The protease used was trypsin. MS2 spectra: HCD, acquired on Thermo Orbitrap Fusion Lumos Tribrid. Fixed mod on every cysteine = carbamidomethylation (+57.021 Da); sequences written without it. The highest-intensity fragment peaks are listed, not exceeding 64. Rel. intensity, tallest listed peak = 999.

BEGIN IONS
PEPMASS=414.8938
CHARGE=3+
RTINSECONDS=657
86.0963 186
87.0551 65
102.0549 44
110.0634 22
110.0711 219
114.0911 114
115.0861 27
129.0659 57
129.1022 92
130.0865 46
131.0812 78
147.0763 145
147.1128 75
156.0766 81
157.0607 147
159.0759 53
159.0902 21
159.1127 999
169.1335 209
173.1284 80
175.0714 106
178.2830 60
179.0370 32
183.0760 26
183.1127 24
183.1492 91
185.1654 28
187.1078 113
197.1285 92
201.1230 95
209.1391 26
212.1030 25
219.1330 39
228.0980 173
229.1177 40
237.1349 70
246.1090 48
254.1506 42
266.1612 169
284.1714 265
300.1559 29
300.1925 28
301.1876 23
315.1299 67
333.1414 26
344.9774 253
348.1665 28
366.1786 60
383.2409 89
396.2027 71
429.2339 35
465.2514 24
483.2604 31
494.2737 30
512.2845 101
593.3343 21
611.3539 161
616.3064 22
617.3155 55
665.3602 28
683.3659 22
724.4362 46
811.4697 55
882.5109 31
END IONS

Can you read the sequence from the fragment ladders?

The precursor's neutral mass is 1241.660 Da, given m/z 414.8938 and charge 3+.

y ions, from the C-terminus, starting at water plus a proton (19.018):
y1 147.1128: +128.0950 = K
y2 284.1714: +137.0586 = H
y3 383.2409: +99.0695 = V
y4 512.2845: +129.0436 = E
y5 611.3539: +99.0694 = V
y6 724.4362: +113.0823 = L/I
y7 811.4697: +87.0335 = S
y8 882.5109: +71.0412 = A
What remains between the final y ion and the whole peptide (MH+)? 360.16 = a gap of unknown composition

So far the sequence reads [360.16 Da]ASLVEVHK, with masses in place of the unread parts. Read L as L or I.

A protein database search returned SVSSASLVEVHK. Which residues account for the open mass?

Gap 360.16 -> SVSS (360.164)
Total: 1241.662 Da calculated, 1241.660 Da from the precursor.

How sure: firm, 99%
Fragment assignments: 86.0963 -> imm L/I | 102.0549 -> imm E | 110.0711 -> imm H | 129.1022 -> y1-H2O | 130.0865 -> y1-NH3 | 131.0812 -> internal SA-CO | 147.0763 -> internal SS-CO | 147.1128 -> y1 | 157.0607 -> internal SS-H2O | 159.0759 -> internal SA | 159.1127 -> a2 | 173.1284 -> internal SL-CO | 175.0714 -> internal SS | 183.1127 -> internal SL-H2O | 187.1078 -> b2 | 201.1230 -> internal SL | 209.1391 -> internal VH-CO | 228.0980 -> internal SSA-H2O | 229.1177 -> internal VE | 237.1349 -> internal VH | 246.1090 -> internal SSA | 266.1612 -> y2-H2O | 284.1714 -> y2 | 300.1925 -> internal SLV | 333.1414 -> internal SSAS | 348.1665 -> internal EVH-H2O | 366.1786 -> internal EVH | 383.2409 -> y3 | 429.2339 -> internal SLVE | 494.2737 -> y4-H2O | 512.2845 -> y4 | 611.3539 -> y5 | 724.4362 -> y6 | 811.4697 -> y7 | 882.5109 -> y8